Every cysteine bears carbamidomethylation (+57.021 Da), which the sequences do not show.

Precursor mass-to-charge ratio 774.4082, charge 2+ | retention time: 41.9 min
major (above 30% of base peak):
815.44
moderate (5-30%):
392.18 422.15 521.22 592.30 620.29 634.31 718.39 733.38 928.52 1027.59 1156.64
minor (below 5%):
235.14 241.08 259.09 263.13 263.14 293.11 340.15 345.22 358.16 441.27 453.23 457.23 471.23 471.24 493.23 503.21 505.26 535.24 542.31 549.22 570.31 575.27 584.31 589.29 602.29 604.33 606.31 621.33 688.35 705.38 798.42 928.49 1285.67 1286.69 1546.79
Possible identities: {"VYEEVLPPFEIGR": "confident, 99%"}
PTMs: none
Theoretical neutral mass: 1546.8031 Da
Precursor mass error: -0.8 ppm
Intensity explained: 86%
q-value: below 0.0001
Protein: Transcription termination/antitermination protein NusA (nusA, A0A0H3C3M7)
Position in protein: 102-114
Organism: Caulobacter vibrioides
Order not shown by the fragments: V1-Y2, F9-E10, I11-R13
Peak identities: 815.44 is y7, 521.22 is b4, 620.29 is b5, 928.52 is y8, 733.38 is b6, 422.15 is int YEE, 1027.59 is y9, 592.30 is a5, 392.18 is b3, 718.39 is y6, 1156.64 is y10, 358.16 is int EEV, 705.38 is a6, 259.09 is int EE, 493.23 is a4, 235.14 is a2, 263.14 is b2, 293.11 is int YE, 570.31 is y10-NH3²⁺, 471.24 is int EEVL, 798.42 is y7-NH3, 340.15 is int EEV-H2O, 345.22 is y3, 1285.67 is y11, 584.31 is int PPFEI, 503.21 is b4-H2O, 621.33 is y5, 241.08 is int EE-H2O

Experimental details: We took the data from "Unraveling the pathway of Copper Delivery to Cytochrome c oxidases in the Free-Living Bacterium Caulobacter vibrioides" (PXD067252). Source organism: Caulobacter vibrioides NA1000. The sample: strain: NA1000; material: whole cells. Proteins were cut into peptides with trypsin. The instrument used was timsTOF Pro.